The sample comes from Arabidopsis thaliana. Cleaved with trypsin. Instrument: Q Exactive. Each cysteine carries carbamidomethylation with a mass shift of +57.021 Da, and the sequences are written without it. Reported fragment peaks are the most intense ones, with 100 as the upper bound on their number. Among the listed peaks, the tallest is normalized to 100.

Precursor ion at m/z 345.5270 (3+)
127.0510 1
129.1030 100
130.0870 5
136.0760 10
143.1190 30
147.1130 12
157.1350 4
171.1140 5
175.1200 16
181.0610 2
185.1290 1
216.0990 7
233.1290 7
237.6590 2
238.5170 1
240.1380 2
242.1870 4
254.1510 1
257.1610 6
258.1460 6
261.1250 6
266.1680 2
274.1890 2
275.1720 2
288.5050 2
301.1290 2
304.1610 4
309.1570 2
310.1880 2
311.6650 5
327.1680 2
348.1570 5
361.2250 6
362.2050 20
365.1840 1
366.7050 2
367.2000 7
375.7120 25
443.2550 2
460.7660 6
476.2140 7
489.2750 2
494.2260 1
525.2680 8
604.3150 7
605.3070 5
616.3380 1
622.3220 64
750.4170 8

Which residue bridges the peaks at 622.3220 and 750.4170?
gap=128.0950; residue=lysine (K); residue mass=128.0950

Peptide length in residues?
Peptide length = 10 residues.

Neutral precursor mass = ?
A neutral mass of 1033.559 Da follows from (m/z − 1.00728) × 3.

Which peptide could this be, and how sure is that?
* GGGIKPYSQK	99%

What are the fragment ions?
- 147.1130: y1+
- 275.1720: y2+
- 362.2050: y3+
- 525.2680: y4+
- 622.3220: y5+
- 311.6650: y5++
- 750.4170: y6+
- 375.7120: y6++
- 288.5050: y7+++
- 460.7660: y8++
- 489.2750: y9++
- 129.1030: y1-H2O+
- 130.0870: y1-NH3+
- 257.1610: y2-H2O+
- 258.1460: y2-NH3+
- 604.3150: y5-H2O+
- 366.7050: y6-H2O++
- 367.2000: y6-NH3++
- 143.1190: internal GI-CO
- 171.1140: internal GI
- 216.0990: internal SQ
- 233.1290: internal PY-CO
- 242.1870: internal IK
- 261.1250: internal PY
- 348.1570: internal PYS
- 476.2140: internal PYSQ
- 136.0760: immonium Y